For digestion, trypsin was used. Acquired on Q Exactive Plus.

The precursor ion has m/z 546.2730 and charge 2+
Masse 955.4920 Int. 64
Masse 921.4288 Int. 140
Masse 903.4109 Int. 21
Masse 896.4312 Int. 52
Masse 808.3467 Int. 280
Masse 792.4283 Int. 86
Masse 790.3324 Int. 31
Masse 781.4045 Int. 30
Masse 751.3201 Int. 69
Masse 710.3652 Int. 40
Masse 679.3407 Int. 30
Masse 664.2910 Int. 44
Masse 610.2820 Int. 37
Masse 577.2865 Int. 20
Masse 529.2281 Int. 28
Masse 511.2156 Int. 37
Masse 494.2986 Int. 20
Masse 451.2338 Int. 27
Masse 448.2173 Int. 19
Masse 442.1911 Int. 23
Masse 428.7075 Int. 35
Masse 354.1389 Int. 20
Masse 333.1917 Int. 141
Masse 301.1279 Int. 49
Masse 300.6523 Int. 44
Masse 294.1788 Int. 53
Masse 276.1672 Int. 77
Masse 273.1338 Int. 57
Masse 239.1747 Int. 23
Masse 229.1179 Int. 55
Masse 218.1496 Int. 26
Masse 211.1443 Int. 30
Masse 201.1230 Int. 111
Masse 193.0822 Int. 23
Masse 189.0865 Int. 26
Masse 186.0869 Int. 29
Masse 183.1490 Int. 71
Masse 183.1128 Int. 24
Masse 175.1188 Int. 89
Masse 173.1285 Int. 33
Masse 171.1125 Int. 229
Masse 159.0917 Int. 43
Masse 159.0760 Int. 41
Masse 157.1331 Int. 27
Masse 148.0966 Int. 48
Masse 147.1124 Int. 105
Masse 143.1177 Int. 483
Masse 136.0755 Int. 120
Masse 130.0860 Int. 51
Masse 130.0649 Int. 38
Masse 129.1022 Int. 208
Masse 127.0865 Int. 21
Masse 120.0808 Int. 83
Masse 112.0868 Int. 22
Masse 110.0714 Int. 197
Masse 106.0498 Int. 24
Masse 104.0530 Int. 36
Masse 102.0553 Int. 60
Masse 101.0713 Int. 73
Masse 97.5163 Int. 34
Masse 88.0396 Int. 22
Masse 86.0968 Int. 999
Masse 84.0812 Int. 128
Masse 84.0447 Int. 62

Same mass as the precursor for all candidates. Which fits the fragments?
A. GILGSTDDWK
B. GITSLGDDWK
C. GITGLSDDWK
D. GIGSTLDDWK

(A)
Counting the matched b and y ions gives 8 for A, 5 for B, 5 for C and 5 for D.

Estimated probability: 99%
Peak labels: {"147.1124": "y1 +K", "333.1917": "y2 +W", "448.2173": "y3 +D", "664.2910": "y5 +TD", "751.3201": "y6 +S", "808.3467": "y7 +G", "921.4288": "y8 +L", "171.1125": "b2 +GI", "129.1022": "y1-H2O", "130.0860": "y1-NH3", "790.3324": "y7-H2O", "903.4109": "y8-H2O", "143.1177": "a2", "189.0865": "internal ST", "84.0812": "Imm-K-NH3", "86.0968": "Imm-L/I", "88.0396": "Imm-D", "159.0917": "Imm-W"}